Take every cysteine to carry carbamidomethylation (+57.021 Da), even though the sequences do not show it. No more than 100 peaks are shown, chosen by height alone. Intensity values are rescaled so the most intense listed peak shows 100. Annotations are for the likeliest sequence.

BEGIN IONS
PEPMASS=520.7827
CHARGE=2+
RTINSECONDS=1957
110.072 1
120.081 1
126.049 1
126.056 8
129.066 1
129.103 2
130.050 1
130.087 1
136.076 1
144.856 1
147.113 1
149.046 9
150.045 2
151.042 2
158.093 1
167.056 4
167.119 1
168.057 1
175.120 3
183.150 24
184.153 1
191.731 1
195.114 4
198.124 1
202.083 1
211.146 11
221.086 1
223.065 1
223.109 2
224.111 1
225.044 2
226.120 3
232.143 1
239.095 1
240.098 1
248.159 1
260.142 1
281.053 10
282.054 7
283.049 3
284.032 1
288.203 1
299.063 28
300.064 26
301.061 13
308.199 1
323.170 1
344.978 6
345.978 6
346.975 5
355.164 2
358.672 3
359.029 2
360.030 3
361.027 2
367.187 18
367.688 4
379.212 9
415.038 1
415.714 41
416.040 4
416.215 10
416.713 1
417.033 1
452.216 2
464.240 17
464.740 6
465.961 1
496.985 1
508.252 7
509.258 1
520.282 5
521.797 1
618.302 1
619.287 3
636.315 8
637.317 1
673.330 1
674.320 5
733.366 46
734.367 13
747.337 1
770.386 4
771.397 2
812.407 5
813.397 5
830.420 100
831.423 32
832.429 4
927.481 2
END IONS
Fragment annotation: 175.120 [y(1)]; 232.143 [y(2)]; 379.212 [y(3)]; 508.252 [y(4)]; 636.315 [y(5)]; 733.366 [y(6)]; 367.187 [y(6)²⁺]; 830.420 [y(7)]; 415.714 [y(7)²⁺]; 927.481 [y(8)]; 464.240 [y(8)²⁺]; 211.146 [b(2)]; 308.199 [b(3)]; 158.093 [y(1)-NH3]; 618.302 [y(5)-H2O]; 619.287 [y(5)-NH3]; 358.672 [y(6)-NH3²⁺]; 812.407 [y(7)-H2O]; 813.397 [y(7)-NH3]; 183.150 [a(2)]; 167.119 [PP-CO internal]; 195.114 [PP internal]; 198.124 [PQ-CO internal]; 226.120 [PQ internal]; 355.164 [PQE internal]; 452.216 [PPQE internal]; 120.081 [imm. F]; 184.153 [a(2) 13C]; 367.688 [y(6)²⁺ 13C]; 416.215 [y(7)²⁺ 13C]; 416.713 [y(7)²⁺ 13C2]; 464.740 [y(8)²⁺ 13C]; 509.258 [y(4) 13C]; 637.317 [y(5) 13C]; 734.367 [y(6) 13C]; 831.423 [y(7) 13C]; 832.429 [y(7) 13C2]
Leading candidate: LPPPQEFGR, confident
Formula: C48H73N13O13; Monoisotopic mass: 1039.5451 Da; Protein match: TBC1 domain family member 25 (TBC1D25, Q3MII6); Residues: 605-613

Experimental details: The material is from Homo sapiens. Ions fragmented via HCD.